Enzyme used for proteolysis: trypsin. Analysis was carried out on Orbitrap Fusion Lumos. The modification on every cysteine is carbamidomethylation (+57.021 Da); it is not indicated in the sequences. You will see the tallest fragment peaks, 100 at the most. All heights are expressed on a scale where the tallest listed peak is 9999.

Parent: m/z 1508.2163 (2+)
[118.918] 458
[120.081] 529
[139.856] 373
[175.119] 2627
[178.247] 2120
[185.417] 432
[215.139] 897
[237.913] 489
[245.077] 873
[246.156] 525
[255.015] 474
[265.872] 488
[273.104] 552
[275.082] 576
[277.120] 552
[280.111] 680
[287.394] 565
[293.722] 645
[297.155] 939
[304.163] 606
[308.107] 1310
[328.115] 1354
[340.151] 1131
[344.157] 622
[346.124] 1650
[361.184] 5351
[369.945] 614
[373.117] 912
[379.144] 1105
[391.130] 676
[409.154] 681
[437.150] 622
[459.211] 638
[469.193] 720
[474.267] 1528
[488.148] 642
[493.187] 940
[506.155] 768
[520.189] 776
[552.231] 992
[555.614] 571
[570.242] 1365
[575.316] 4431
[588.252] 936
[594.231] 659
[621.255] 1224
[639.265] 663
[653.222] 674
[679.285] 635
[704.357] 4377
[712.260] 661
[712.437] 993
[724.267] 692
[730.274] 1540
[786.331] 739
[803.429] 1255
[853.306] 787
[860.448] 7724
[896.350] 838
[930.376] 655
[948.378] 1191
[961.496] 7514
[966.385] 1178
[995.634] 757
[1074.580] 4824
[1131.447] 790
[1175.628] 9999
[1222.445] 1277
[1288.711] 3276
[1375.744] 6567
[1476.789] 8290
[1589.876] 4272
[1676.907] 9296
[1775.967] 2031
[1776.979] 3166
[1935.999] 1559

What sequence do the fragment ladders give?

With a charge of 2+, the precursor at m/z 1508.2163 amounts to 3014.418 Da as a neutral molecule.

y fragments, read from the C-terminus, starting with one water and one proton (19.018):
y1 175.119: +156.101 = R
y2 304.163: +129.044 = E
y3 361.184: +57.021 = G
y4 474.267: +113.083 = L/I
y5 575.316: +101.049 = T
y6 704.357: +129.041 = E
y7 803.429: +99.072 = V
y8 860.448: +57.019 = G
y9 961.496: +101.048 = T
y10 1074.580: +113.084 = L/I
y11 1175.628: +101.048 = T
y12 1288.711: +113.083 = L/I
y13 1375.744: +87.033 = S
y14 1476.789: +101.045 = T
y15 1589.876: +113.087 = L/I
y16 1676.907: +87.031 = S
y17 1775.967: +99.060 = V
y18 1935.999: +160.032 = C(+57.02)
Remainder from the last y ion to MH+: 1079.43 = a gap, not read here

Beginning at a proton (1.007), read the b ions from the N-terminus:
b(n) 588.252: +587.245 = a gap, not read here
b(n) 966.385: +378.133 = a gap, not read here

Given the precursor mass, the b ion at 966.385 and the y ion at 1935.999 break bonds that are 114.05 apart: N

These singly charged ions give only part of the sequence: <587.245><378.133>NCVSLTSLTLTGVETLGER. Any L could be I.

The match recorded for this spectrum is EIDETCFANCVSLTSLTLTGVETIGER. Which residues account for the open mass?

- EIDET: calculated 587.244, observed 587.245
- C[Carbamidomethyl]FA: calculated 378.136, observed 378.133
Whole peptide: calculated 3014.421 Da, measured 3014.418.

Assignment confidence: firm
Fragment matches: y11 at 1175.628, y16 at 1676.907, y14 at 1476.789, y8 at 860.448, y9 at 961.496, y13 at 1375.744, y3 at 361.184, y10 at 1074.580, y5 at 575.316, y6 at 704.357, y15 at 1589.876, y12 at 1288.711, y17 iso1 at 1776.979, y1 at 175.119, y17 at 1775.967, internal DET at 346.124, y18 at 1935.999, b6-H2O at 730.274, y4 at 474.267, b5-H2O at 570.242, internal DET-H2O at 328.115, internal CF at 308.107, b10-H2O at 1222.445, y7 at 803.429, b8-H2O at 948.378, b8 at 966.385, b3-H2O at 340.151, internal CFA at 379.144, internal CFAN at 493.187, b5 at 588.252, internal ETC-H2O at 373.117, a2 at 215.139, internal DE at 245.077, internal DETC at 506.155, b4-H2O at 469.193, internal TCF at 409.154, internal CF-CO at 280.111, internal ETC at 391.130, internal IDET at 459.211, y3-NH3 at 344.157, y2 at 304.163, internal NC at 275.082, immonium F at 120.081